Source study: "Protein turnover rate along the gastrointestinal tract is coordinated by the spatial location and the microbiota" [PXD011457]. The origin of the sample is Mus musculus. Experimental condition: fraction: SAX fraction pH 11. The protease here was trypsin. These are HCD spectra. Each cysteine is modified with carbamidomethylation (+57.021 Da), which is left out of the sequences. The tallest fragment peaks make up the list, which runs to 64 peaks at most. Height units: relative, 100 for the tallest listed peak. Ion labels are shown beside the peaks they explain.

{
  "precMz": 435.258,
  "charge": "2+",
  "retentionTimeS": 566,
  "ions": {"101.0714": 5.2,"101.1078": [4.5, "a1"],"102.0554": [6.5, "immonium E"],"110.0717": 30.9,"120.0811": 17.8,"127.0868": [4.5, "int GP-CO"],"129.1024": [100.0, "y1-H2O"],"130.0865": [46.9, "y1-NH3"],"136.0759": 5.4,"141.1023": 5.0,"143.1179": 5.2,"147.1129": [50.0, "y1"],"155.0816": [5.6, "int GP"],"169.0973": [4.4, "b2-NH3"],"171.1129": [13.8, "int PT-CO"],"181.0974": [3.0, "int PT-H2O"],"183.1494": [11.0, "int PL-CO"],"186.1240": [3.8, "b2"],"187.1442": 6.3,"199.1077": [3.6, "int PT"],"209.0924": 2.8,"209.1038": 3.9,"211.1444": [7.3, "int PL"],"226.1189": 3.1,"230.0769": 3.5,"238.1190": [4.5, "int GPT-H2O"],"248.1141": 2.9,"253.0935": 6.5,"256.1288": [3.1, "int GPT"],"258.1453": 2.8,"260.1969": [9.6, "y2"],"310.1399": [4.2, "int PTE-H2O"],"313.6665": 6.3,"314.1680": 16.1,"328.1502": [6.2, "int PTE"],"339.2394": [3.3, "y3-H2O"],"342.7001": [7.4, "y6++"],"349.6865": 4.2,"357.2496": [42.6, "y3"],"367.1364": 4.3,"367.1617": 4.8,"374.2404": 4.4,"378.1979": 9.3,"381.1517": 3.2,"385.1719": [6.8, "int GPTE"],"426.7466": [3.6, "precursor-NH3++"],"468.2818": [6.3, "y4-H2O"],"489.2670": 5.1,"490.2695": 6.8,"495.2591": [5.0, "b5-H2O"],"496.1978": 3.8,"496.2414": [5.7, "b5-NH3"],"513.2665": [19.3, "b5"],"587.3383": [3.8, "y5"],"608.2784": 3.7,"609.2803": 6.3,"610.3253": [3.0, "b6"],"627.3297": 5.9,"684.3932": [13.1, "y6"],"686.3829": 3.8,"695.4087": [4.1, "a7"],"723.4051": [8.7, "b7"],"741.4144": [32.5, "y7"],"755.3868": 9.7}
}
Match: KGPTEPLK
Reliability: very high
Not ruled out: none found
Modifications: none | Calculated monoisotopic mass: 868.5018 Da | Intensity explained: 70% | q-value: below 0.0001 | Protein: Pyridoxal phosphate homeostasis protein (Plpbp, Q9Z2Y8) | Neutral mass: 868.501 Da